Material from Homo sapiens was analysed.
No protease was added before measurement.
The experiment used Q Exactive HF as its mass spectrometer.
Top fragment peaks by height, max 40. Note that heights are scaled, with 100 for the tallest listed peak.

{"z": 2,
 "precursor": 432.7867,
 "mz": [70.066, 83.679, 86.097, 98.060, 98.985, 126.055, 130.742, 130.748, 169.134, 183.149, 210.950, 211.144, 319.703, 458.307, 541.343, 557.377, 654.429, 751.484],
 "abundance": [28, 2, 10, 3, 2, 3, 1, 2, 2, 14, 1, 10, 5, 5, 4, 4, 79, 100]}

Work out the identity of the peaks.
751.484 -> y(7), 654.429 -> y(6), 70.066 -> imm. P, 183.149 -> a(2), 211.144 -> b(2), 86.097 -> imm. L/I, 458.307 -> y(4), 557.377 -> y(5)

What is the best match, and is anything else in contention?
IPPVAVRL, probability 0.99

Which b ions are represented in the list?
b2.

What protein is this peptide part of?
Chromodomain-helicase-DNA-binding protein 4 (CHD4, Q14839), residues 1878 to 1885.

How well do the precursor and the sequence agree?
The expected m/z is 432.7869, making the error -0.5 ppm.